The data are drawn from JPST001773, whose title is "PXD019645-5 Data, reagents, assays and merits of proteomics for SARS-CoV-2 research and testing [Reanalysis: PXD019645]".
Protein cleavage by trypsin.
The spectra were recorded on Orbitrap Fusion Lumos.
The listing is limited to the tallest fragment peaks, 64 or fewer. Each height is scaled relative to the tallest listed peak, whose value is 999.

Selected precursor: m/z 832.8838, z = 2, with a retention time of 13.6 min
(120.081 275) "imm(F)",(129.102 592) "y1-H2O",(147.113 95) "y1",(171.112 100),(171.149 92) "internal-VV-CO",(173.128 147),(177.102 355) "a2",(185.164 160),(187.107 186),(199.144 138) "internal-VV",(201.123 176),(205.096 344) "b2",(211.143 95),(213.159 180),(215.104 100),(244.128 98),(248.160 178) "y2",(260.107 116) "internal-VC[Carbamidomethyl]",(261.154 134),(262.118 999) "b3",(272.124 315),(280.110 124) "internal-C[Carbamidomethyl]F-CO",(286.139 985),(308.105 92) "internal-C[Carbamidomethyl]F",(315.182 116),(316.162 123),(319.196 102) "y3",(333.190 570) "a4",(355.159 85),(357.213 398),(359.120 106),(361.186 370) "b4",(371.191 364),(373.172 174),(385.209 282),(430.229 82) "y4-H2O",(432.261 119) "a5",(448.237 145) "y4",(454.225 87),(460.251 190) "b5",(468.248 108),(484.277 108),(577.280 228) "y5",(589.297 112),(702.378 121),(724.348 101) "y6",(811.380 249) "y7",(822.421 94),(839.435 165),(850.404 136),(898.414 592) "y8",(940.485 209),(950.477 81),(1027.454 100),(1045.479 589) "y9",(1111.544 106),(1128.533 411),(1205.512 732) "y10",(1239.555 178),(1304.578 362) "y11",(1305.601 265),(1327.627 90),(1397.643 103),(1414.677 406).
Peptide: GFGVVC[Carbamidomethyl]FSSFEEATK
Match confidence: 99%
Calculated monoisotopic mass: 1663.7552 Da
Matched intensity: 52%
Cleavages seen: 13 of 14
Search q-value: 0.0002
Residues the ladder does not order: G1-F2
Probably mixed in: IGDVVLSIDGISAQGMTHLEAQNK [z=3] - 171.11 b2, 261.15 y2, 286.14 b3, 385.21 b4, 484.28 b5, 702.38 y6, 839.44 y7, 940.49 y8, 1414.68 y13